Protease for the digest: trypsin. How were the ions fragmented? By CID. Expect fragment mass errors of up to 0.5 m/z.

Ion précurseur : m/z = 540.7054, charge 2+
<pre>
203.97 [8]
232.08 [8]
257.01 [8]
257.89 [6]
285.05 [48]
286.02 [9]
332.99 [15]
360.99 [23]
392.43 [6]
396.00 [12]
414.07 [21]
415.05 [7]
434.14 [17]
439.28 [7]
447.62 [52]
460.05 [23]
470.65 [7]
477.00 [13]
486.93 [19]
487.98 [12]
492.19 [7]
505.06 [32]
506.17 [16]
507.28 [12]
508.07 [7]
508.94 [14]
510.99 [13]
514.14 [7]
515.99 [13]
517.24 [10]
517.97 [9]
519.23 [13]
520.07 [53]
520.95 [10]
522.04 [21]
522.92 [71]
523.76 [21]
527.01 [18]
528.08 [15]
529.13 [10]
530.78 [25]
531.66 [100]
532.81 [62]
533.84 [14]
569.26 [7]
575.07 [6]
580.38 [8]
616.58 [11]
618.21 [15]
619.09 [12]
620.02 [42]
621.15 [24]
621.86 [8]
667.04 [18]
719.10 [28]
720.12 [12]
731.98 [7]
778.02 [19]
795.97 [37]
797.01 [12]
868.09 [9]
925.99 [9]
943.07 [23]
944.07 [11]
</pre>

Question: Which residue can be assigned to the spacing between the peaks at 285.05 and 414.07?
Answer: The residue matching the gap of 129.02 is glutamate (E), residue mass 129.04.

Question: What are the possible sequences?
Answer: HFEMYC(+57.02)GH
Confidence: very likely

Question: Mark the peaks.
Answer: 667.04 (y5); 795.97 (y6); 943.07 (y7); 285.05 (b2); 414.07 (b3); 868.09 (b6); 396.00 (b3-H2O); 527.01 (b4-H2O); 257.01 (a2); 531.66 (precursor-H2O²⁺); 415.05 (b3 isotope); 797.01 (y6 isotope); 944.07 (y7 isotope)

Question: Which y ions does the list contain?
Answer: y5, y6 and y7.

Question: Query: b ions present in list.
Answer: b2, b3 and b6.

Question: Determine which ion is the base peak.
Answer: The peak at m/z 531.66 is precursor-H2O²⁺: the whole peptide after loss of water.